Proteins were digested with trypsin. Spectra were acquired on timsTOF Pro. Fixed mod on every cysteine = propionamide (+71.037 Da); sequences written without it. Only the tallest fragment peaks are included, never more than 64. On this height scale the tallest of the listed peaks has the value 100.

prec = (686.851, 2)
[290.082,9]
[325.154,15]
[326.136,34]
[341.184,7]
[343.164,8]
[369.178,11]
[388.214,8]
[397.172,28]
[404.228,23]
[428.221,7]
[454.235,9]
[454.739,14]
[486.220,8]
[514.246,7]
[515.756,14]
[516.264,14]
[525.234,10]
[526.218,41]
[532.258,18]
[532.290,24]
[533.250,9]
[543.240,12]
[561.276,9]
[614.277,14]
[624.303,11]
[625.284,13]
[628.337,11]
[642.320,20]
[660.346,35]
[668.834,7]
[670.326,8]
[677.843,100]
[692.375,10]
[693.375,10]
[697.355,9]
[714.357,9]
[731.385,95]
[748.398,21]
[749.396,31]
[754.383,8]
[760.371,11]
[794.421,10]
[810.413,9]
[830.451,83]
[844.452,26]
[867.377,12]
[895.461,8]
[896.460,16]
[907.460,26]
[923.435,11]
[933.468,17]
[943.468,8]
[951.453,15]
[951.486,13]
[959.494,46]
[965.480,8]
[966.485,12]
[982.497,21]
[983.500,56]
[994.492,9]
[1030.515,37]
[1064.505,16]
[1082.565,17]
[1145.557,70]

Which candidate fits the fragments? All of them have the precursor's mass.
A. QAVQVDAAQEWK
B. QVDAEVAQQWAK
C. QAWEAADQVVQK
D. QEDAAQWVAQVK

B fits best. Counting the matched b and y ions gives 0 for A, 9 for B, 0 for C and 0 for D.

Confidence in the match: very strong
Peak annotations: y3 at 404.23, y4 at 532.29, y5 at 660.35, y6 at 731.39, y7 at 830.45, y8 at 959.49, y10 at 1145.56, b3 at 343.16, b5 at 543.24, y6-NH3 at 714.36, b3-H2O at 325.15, b3-NH3 at 326.14, b4-NH3 at 397.17, b5-H2O at 525.23, b5-NH3 at 526.22, b6-H2O at 624.30, b6-NH3 at 625.28, b9-H2O at 951.45, p-H2O^2 at 677.84